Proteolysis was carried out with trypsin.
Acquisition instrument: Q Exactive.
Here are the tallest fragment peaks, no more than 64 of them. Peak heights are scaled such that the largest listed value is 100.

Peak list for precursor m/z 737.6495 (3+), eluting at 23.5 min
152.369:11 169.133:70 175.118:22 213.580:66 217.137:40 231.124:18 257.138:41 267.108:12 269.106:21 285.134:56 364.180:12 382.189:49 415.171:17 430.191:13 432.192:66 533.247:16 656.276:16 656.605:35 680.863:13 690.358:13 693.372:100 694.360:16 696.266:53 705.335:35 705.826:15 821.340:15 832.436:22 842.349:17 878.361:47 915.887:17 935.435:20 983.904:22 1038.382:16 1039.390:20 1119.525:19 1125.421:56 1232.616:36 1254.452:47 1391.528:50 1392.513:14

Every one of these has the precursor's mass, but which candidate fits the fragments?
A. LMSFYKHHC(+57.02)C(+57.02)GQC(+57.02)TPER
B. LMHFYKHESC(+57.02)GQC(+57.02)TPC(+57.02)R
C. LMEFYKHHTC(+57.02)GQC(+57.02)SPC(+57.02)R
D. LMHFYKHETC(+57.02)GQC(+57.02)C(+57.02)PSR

Final answer: B, LMHFYKHESC(+57.02)GQC(+57.02)TPC(+57.02)R.

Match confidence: 99%
Assigned peaks: y1 at 175.118 | a2 at 217.137 | b3-H2O at 364.180 | b3 at 382.189 | y3-NH3 at 415.171 | y4 at 533.247 | y15+++ at 656.276 | y15+++ iso1 at 656.605 | y11++ at 696.266 | y6 at 821.340 | y7 at 878.361 | y15++ at 983.904 | y8 at 1038.382 | y8 iso1 at 1039.390 | y9 at 1125.421 | y10 at 1254.452 | y11 at 1391.528